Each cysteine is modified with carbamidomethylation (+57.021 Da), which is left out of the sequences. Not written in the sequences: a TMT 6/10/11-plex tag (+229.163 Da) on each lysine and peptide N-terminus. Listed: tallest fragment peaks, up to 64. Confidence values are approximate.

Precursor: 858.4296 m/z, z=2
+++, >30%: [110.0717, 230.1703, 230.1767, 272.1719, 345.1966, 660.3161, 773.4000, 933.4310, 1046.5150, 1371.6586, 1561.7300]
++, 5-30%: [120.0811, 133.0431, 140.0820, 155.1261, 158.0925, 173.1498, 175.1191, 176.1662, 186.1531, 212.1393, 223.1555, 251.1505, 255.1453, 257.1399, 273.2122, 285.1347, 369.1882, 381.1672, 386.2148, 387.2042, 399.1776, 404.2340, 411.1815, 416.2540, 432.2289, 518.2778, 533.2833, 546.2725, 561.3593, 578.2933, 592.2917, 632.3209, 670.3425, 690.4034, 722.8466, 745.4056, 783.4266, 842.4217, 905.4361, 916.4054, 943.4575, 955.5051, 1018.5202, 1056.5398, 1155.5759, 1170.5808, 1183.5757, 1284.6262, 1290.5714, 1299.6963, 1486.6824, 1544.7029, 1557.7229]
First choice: DSNNLCLHFNPR (very strong, 99%)
Molecular formula: C70[13C]4H115N22[15N]O22S
Monoisotopic mass: 1714.8412 Da
Bonds covered: 11 of 11
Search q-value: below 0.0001
Protein: Galectin-1 (LGALS1, P09382)
Protein's organism: Homo sapiens
Neutral mass: 1714.845 Da
Order taken from the database: none
Matched peaks: {"y1": 175.1191, "y2": 272.1719, "y3": 386.2148, "y4": 533.2833, "y5": 670.3425, "y6": 783.4266, "y7": 943.4575, "y8": 1056.5398, "y9": 1170.5808, "y10": 1284.6262, "y11": 1371.6586, "b1": 345.1966, "b2": 432.2289, "b3": 546.2725, "b4": 660.3161, "b5": 773.4000, "b6": 933.4310, "b7": 1046.5150, "b8": 1183.5757, "b8(2+)": 592.2917, "b10(2+)": 722.8466, "y1-17": 158.0925, "y2-17": 255.1453, "y3-17": 369.1882, "b6-17": 916.4054, "a2": 404.2340, "a3": 518.2778, "a4": 632.3209, "a5": 745.4056, "a6": 905.4361, "a7": 1018.5202, "a8": 1155.5759, "LH-28 internal": 223.1555, "LH internal": 251.1505, "HF-28 internal": 257.1399, "HF internal": 285.1347, "LCL internal": 387.2042, "HFN internal": 399.1776, "CLH internal": 411.1815, "immonium H": 110.0717, "immonium F": 120.0811, "immonium C(cam)": 133.0431, "intact tag": 230.1703}

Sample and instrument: The analysed material came from Homo sapiens. The sample: run type: fraction series; material: cells; fraction: 7. Digestion enzyme: trypsin. Precursors were fragmented using HCD; instrument: Q Exactive HF.